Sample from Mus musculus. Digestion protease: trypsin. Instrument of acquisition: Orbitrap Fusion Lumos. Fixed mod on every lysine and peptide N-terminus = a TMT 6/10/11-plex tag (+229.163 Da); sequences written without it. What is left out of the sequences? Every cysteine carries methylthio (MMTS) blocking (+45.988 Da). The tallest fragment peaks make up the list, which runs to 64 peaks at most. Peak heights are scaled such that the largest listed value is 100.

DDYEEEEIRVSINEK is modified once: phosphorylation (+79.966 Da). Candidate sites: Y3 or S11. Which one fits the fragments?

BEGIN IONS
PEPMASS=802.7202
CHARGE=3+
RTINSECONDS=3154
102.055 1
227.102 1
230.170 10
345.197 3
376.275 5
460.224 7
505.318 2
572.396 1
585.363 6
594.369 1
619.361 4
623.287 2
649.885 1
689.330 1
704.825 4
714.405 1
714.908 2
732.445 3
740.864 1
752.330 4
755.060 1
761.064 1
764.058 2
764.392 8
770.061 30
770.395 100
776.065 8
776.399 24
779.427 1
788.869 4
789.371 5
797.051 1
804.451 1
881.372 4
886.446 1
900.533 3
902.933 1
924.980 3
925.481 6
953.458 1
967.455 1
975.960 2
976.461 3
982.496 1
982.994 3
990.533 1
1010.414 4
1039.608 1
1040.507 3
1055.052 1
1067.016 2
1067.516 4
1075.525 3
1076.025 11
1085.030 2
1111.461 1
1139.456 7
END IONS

A modification at S11 accounts for b5 at 881.372, b6 at 1010.414 and b7 at 1139.456, whereas one at Y3 does not. The site is S11, and the peptide is written DDYEEEEIRVS[+79.9663]INEK.

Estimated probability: 0.99
Ions assigned: {"102.055": "immonium E", "230.170": "tag ion", "345.197": "b1", "376.275": "y1", "460.224": "b2", "505.318": "y2", "585.363": "y8-H3PO4 2+", "619.361": "y3", "623.287": "b3", "649.885": "y9-H3PO4 2+", "704.825": "b9 2+", "714.405": "y10-H3PO4 2+", "714.908": "y10-H3PO4 2+ M+1", "732.445": "y4", "752.330": "b4", "770.061": "precursor-H3PO4 3+", "788.869": "b11-H3PO4 2+", "789.371": "b11-H3PO4 2+ M+1", "797.051": "precursor-NH3 3+", "881.372": "b5", "900.533": "y6-H3PO4", "924.980": "y13-H3PO4 2+", "925.481": "y13-H3PO4 2+ M+1", "982.496": "y14-H3PO4 2+", "1010.414": "b6", "1111.461": "a7", "1139.456": "b7"}